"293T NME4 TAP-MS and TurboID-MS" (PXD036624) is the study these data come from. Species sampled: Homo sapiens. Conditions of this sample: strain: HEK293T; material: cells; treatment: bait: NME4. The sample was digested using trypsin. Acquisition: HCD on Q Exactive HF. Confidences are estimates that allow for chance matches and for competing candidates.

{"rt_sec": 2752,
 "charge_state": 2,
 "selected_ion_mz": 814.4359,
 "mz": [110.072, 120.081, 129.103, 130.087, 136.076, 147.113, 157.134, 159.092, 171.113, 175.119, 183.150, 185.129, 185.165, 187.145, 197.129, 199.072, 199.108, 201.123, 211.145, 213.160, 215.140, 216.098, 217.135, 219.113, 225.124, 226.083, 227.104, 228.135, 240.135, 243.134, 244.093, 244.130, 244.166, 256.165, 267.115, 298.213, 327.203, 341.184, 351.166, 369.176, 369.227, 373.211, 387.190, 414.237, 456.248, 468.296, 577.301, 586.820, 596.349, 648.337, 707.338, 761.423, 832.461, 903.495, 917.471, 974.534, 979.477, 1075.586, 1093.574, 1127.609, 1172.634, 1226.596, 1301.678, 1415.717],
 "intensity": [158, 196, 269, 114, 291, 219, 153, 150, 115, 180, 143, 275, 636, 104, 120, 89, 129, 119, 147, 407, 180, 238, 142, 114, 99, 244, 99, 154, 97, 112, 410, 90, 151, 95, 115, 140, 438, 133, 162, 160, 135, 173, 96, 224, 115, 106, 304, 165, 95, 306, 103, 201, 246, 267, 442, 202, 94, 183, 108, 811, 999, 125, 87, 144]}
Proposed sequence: VINEPTAAALAYGLD[-18.0106]K, strong
Chemical formula: C74H118N18O23; Monoisotopic mass: 1626.8617 Da; Share of listed intensity explained: 61%; Backbone bonds with an ion: 13 of 15; Protein: Stress-70 protein, mitochondrial (HSPA9, P38646); Species: Homo sapiens; Observed mass: 1626.857 Da; Order taken from the database: V1-I2, G13-L14
Fragment annotation: 129.103 y1-H2O, 130.087 y1-NH3, 136.076 imm. Y, 147.113 y1, 157.134 internal AL-CO, 171.113 internal GL, 185.129 internal AL, 185.165 a2, 199.108 internal PT, 213.160 b2, 216.098 internal NE-CO, 226.083 internal NE-H2O, 227.104 y2-NH3, 228.135 internal IN, 244.093 internal NE, 244.130 y2, 256.165 internal AAL, 327.203 b3, 341.184 internal PTAA, 414.237 y4, 456.248 b4, 577.301 y5, 586.820 y12^2, 648.337 y6, 761.423 y7, 832.461 y8, 903.495 y9, 974.534 y10, 1075.586 y11, 1172.634 y12, 1301.678 y13, 1415.717 y14